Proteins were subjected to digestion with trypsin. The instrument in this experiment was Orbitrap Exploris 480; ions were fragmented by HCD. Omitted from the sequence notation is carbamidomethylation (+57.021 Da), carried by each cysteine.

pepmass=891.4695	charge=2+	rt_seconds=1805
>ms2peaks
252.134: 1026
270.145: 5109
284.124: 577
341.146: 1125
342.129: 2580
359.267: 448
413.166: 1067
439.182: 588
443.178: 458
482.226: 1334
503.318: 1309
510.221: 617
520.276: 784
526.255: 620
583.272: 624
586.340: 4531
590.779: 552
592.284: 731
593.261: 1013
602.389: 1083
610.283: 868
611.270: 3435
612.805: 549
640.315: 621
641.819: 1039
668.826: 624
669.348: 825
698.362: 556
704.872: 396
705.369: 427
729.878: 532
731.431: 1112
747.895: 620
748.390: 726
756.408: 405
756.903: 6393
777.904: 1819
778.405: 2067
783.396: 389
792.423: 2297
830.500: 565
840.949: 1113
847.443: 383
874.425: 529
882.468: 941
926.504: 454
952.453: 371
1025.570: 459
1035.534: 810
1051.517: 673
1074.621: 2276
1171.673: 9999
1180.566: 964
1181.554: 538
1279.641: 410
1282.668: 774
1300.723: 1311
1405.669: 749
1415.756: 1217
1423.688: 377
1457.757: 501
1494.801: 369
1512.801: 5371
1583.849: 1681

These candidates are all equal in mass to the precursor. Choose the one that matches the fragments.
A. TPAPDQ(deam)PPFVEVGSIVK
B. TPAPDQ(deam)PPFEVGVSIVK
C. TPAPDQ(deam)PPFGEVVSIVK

(A)

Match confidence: 99%
Explained peaks: b(3)-18 at 252.134, b(3) at 270.145, internal-APD at 284.124, internal-PDQ(deam) at 342.129, y(3) at 359.267, internal-APDQ(deam) at 413.166, internal-PDQ(deam)P at 439.182, b(5) at 482.226, y(5) at 503.318, internal-PAPDQ(deam) at 510.221, a(6) at 583.272, y(11)^2 at 586.340, b(6)-18 at 593.261, y(6) at 602.389, b(6) at 611.270, y(7) at 731.431, y(14)-18^2 at 747.895, y(14)-17^2 at 748.390, y(14)^2 at 756.903, y(15)^2 at 792.423, y(8) at 830.500, y(16)^2 at 840.949, p-18^2 at 882.468, b(9) at 952.453, b(10) at 1051.517, y(10) at 1074.621, y(11) at 1171.673, b(11) at 1180.566, b(12) at 1279.641, y(12) at 1300.723, b(14)-18 at 1405.669, y(13) at 1415.756, b(14) at 1423.688, y(14)-18 at 1494.801, y(14) at 1512.801, y(15) at 1583.849